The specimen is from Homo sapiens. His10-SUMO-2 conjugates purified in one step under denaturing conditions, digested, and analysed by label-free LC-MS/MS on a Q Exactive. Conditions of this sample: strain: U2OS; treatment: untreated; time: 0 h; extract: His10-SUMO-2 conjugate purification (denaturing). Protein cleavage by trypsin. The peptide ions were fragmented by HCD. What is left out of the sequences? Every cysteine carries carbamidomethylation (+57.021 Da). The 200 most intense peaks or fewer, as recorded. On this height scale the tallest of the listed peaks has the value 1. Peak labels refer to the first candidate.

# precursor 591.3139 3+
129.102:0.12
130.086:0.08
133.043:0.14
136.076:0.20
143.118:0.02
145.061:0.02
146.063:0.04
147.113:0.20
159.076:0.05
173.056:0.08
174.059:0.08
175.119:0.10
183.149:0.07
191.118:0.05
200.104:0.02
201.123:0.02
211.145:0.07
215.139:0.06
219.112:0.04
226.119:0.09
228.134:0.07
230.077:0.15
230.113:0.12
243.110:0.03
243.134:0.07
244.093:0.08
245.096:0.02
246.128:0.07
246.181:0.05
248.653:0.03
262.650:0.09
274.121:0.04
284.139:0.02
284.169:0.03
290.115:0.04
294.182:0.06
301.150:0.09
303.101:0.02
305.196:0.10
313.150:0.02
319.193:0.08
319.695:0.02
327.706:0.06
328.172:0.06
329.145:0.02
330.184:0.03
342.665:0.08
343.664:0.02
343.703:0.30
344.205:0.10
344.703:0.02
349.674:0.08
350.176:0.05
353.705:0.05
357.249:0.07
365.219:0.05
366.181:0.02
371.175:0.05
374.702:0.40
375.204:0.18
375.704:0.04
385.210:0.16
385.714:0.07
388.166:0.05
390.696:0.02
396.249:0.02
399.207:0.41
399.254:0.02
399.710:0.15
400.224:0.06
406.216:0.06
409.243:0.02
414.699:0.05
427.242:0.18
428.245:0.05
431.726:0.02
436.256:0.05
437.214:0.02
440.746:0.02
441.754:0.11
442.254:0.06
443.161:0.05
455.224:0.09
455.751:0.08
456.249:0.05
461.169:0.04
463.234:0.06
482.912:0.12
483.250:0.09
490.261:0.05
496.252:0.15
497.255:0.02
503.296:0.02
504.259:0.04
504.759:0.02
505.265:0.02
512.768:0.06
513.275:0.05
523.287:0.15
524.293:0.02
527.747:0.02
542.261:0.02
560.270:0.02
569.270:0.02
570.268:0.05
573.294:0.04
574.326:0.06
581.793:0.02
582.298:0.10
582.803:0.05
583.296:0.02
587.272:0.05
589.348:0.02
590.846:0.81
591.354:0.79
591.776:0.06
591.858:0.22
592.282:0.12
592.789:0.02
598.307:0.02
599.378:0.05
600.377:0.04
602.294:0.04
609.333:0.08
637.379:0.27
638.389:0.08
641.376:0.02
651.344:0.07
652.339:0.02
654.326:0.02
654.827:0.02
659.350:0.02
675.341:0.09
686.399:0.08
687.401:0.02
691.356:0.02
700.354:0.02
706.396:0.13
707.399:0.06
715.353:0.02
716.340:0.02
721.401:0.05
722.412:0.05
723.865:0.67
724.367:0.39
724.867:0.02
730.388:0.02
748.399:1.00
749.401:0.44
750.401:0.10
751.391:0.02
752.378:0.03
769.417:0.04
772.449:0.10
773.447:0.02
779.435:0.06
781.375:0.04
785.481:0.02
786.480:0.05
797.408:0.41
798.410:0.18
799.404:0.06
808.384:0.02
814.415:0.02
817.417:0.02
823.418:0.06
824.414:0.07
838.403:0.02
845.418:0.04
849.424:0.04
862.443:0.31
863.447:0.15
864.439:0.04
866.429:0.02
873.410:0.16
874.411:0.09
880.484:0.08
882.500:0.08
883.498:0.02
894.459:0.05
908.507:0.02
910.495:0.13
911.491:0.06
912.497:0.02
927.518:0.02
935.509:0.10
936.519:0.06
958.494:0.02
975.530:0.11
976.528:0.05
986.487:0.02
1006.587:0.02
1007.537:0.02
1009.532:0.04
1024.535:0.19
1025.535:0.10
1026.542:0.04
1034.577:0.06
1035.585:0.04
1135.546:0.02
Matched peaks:
- y1-H2O, 129.102
- y1-NH3, 130.086
- imm C(cam), 133.043
- y1, 147.113
- int SA, 159.076
- int PL-CO, 183.149
- int AF-CO, 191.118
- int PL, 211.145
- int AF, 219.112
- int PQ, 226.119
- int IN, 228.134
- int SAA, 230.113
- int LC-CO, 246.128
- b5++, 262.650
- int LC, 274.121
- y2, 294.182
- int PQS, 313.150
- b6++, 319.193
- b6++ isotope, 319.695
- b3, 328.172
- y3, 365.219
- int PLC, 371.175
- y7++, 374.702
- y7++ isotope, 375.204
- y7++ 2nd isotope, 375.704
- int CIN, 388.166
- b7-NH3++, 390.696
- b7++, 399.207
- b7++ isotope, 399.710
- b4, 427.242
- b4 isotope, 428.245
- y8++, 431.726
- y4, 436.256
- int PQSAA, 455.224
- b8++, 455.751
- b8++ isotope, 456.249
- b9-NH3++, 504.259
- b9-NH3++ isotope, 504.759
- b9-NH3++ 2nd isotope, 505.265
- b9++, 512.768
- b9++ isotope, 513.275
- y5, 523.287
- y5 isotope, 524.293
- int PQSAAF, 602.294
- b6, 637.379
- y6, 651.344
- y7-H2O, 730.388
- y7, 748.399
- y7 isotope, 749.401
- y7 2nd isotope, 750.401
- a7, 769.417
- b7, 797.408
- b7 isotope, 798.410
- y8-NH3, 845.418
- y8, 862.443
- y8 isotope, 863.447
- a8, 882.500
- a8 isotope, 883.498
- b8, 910.495
- b8 isotope, 911.491
- b8 2nd isotope, 912.497
- y9-NH3, 958.494
- y9, 975.530
- y9 isotope, 976.528
- b9, 1024.535
- b9 isotope, 1025.535
- b9 2nd isotope, 1026.542
- y10, 1135.546
Putative peptide: GNRVPLCINPQSAAFK
P(correct): 99%
Close rivals: n/a
Calculated mass: 1770.9199 Da | Precursor error: -0.0 ppm | Backbone bonds with an ion: 13 of 15 | Protein: Serine/threonine-protein kinase NLK (NLK, Q9UBE8) | Neutral mass: 1770.920 Da | Order taken from the database: G1-R3